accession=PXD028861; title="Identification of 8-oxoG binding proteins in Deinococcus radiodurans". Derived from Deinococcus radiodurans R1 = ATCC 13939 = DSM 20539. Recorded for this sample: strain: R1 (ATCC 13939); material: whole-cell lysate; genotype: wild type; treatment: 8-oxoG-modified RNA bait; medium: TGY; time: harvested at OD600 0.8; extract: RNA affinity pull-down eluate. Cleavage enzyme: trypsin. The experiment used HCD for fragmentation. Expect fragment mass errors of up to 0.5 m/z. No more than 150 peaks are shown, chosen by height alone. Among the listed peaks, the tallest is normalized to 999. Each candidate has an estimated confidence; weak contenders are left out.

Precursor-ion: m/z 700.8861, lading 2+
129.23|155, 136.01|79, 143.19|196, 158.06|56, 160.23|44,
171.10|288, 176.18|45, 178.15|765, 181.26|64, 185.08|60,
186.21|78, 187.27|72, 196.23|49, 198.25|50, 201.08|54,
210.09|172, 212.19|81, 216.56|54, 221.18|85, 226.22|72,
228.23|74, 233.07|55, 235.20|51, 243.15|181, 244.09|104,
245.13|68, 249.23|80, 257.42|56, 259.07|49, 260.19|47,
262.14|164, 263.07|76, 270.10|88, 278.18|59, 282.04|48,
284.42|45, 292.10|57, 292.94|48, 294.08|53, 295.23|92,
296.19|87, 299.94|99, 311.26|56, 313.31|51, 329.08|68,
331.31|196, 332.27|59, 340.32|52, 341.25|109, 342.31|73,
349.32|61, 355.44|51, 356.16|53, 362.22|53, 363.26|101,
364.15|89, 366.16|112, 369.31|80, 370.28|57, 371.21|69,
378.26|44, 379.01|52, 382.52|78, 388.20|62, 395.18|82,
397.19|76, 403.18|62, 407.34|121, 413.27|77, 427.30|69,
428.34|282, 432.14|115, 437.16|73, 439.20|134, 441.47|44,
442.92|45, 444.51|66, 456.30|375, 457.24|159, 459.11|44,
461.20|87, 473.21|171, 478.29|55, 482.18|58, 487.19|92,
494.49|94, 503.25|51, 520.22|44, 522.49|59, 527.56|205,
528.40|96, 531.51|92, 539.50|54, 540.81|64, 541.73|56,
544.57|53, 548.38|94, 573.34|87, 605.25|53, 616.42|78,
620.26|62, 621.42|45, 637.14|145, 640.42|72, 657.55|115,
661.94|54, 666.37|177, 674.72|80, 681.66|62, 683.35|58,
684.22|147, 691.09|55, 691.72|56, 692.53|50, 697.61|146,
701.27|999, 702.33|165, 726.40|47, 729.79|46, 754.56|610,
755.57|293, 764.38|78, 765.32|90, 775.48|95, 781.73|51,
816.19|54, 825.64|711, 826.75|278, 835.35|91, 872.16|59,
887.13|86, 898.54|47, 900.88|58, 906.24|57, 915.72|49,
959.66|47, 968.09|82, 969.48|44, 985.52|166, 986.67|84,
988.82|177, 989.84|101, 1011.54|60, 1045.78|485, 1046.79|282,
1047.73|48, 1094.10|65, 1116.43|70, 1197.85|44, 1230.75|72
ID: AVGQGYAGGLAPLAR [99%]
Modifications: none
Chemical formula: C62H101N19O18
Precursor error: +0.3 ppm
Cleavages seen: 10 of 14
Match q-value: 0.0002
Protein's organism: Deinococcus radiodurans
Neutral mass: 1399.758 Da
Residues the ladder does not order: A1-V2, P12-R15
Labelled peaks: 143.19 = a2, 171.10 = b2, 228.23 = b3, 413.27 = b5, 456.30 = y4, 457.24 = y4 13C, 527.56 = y5, 528.40 = y5 13C, 548.38 = a6, 640.42 = y6, 697.61 = y7, 754.56 = y8, 755.57 = y8 13C, 825.64 = y9, 826.75 = y9 13C, 988.82 = y10, 989.84 = y10 13C, 1045.78 = y11, 1046.79 = y11 13C, 1230.75 = y13